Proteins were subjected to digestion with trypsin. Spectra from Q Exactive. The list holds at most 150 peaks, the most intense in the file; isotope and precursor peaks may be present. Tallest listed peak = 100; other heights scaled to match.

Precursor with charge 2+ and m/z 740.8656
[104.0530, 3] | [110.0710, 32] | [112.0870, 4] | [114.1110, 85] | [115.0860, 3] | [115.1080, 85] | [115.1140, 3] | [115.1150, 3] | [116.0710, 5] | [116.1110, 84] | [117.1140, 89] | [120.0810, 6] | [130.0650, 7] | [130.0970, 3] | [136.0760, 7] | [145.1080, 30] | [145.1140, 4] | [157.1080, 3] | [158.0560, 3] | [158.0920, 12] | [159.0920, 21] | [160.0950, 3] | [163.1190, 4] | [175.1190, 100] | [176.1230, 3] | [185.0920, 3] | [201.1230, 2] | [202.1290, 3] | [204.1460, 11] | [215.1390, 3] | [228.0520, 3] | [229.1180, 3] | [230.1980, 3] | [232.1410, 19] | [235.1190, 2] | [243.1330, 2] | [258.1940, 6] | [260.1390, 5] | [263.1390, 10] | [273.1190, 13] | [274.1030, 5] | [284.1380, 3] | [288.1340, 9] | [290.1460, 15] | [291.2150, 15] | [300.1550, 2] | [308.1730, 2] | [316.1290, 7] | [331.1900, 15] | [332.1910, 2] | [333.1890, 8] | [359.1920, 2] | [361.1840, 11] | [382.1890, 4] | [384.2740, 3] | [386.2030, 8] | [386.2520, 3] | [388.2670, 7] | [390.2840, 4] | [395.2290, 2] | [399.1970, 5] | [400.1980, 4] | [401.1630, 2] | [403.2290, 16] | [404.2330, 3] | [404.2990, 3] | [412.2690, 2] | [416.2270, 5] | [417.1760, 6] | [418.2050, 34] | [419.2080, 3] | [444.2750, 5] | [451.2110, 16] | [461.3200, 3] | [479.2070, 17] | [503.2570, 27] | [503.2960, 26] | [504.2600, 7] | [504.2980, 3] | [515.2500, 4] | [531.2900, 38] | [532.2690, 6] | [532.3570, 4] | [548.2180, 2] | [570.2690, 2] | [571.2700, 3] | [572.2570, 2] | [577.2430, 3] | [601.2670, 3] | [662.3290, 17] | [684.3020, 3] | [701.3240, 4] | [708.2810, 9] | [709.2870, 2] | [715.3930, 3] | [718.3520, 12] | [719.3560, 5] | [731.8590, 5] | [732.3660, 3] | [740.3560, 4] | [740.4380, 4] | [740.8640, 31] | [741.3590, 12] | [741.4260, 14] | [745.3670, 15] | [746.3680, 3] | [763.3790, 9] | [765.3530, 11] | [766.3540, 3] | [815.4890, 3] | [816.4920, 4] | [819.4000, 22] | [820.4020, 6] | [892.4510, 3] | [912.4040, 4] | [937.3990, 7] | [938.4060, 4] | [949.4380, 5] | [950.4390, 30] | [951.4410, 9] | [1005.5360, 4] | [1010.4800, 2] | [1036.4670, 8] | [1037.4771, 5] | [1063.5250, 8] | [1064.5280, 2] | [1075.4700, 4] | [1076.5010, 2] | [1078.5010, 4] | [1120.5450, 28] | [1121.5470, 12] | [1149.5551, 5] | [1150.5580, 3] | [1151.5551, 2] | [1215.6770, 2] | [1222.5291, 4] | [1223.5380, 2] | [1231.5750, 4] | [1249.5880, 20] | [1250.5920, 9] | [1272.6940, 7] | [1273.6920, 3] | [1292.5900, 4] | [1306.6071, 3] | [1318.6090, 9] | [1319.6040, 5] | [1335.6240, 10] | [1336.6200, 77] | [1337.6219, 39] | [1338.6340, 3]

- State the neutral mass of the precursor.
  Subtract 1.00728 from the m/z and multiply the result by 2: 1479.717 Da.

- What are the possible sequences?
  (+144.10)-SEGLMTWELDR (prob. 0.99)

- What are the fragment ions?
  175.1190 y1
290.1460 y2
403.2290 y3
532.2690 y4
718.3520 y5
819.4000 y6
950.4390 y7
1063.5250 y8
1120.5450 y9
1249.5880 y10
232.1410 b1
361.1840 b2
418.2050 b3
531.2900 b4
662.3290 b5
763.3790 b6
1078.5010 b8
1306.6071 b10
157.1080 y1-H2O
158.0920 y1-NH3
273.1190 y2-NH3
386.2030 y3-NH3
515.2500 y4-NH3
701.3240 y5-NH3
1231.5750 y10-H2O
745.3670 b6-H2O
204.1460 a1
333.1890 a2
503.2960 a4
731.8590 precursor-H2O(2+)
740.8640 precursor(2+)
201.1230 internal-LD-CO
215.1390 internal-EL-CO
229.1180 internal-LD
243.1330 internal-EL
260.1390 internal-TW-CO
288.1340 internal-TW
300.1550 internal-EGL
316.1290 internal-WE
417.1760 internal-TWE
548.2180 internal-MTWE
104.0530 imm. M
112.0870 imm. R-NH3
159.0920 imm. W
145.1080 whole tag
114.1110 reporter ion
115.1080 reporter ion
115.1140 reporter ion
115.1150 reporter ion
116.1110 reporter ion
117.1140 reporter ion
160.0950 imm. W+i
176.1230 y1+i
404.2330 y3+i
419.2080 b3+i
504.2980 a4+i
719.3560 y5+i
732.3660 precursor-H2O(2+)+i
741.3590 precursor(2+)+i
746.3680 b6-H2O+i
820.4020 y6+i
951.4410 y7+i
1064.5280 y8+i
1121.5470 y9+i
1250.5920 y10+i

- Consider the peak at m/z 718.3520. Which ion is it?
  The peak at m/z 718.3520 belongs to y5, i.e. the last 5 residues (WELDR), charge 1+.

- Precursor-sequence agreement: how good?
  Compared with the calculated m/z (740.8648), the error amounts to +1.1 ppm.

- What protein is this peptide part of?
  GPI-anchor transamidase component PIGS (Pigs, Q6PD26), residues 415 to 425.